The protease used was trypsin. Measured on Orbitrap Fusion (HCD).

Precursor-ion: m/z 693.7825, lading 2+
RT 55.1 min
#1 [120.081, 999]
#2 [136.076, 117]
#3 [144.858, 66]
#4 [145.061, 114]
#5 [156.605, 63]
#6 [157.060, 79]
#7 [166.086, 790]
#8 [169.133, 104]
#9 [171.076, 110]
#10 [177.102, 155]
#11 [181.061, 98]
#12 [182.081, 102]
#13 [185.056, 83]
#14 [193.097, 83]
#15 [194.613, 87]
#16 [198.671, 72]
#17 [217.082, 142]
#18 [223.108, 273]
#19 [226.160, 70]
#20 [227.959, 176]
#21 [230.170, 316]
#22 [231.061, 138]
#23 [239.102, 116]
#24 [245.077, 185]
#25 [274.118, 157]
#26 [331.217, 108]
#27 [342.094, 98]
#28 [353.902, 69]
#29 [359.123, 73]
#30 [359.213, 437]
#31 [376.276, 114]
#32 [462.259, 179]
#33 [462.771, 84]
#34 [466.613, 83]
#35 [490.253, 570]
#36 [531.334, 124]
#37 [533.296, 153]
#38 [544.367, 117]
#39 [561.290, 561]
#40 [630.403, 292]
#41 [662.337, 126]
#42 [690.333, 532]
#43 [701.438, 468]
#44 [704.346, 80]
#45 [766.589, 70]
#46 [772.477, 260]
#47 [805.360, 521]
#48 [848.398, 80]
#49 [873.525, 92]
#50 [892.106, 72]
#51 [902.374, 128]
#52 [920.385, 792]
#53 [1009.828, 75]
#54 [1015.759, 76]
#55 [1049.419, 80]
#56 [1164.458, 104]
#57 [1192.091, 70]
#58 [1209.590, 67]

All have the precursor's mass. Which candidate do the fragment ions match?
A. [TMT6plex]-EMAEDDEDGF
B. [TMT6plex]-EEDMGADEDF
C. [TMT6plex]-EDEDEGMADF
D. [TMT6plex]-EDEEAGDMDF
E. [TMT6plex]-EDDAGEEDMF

Candidate A. Number of matched b and y ions: 10 for A, 2 for B, 2 for C, 2 for D and 2 for E.

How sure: high
Ions assigned: 120.081: Imm-F | 166.086: y1 | 217.082: internal ED-CO | 223.108: y2 | 230.170: whole tag | 231.061: internal DD | 245.077: internal ED | 331.217: a1 | 359.213: b1 | 462.259: a2 | 490.253: b2 | 533.296: a3 | 561.290: b3 | 662.337: a4 | 690.333: b4 | 805.360: b5 | 902.374: b6-H2O | 920.385: b6 | 1049.419: b7 | 1164.458: b8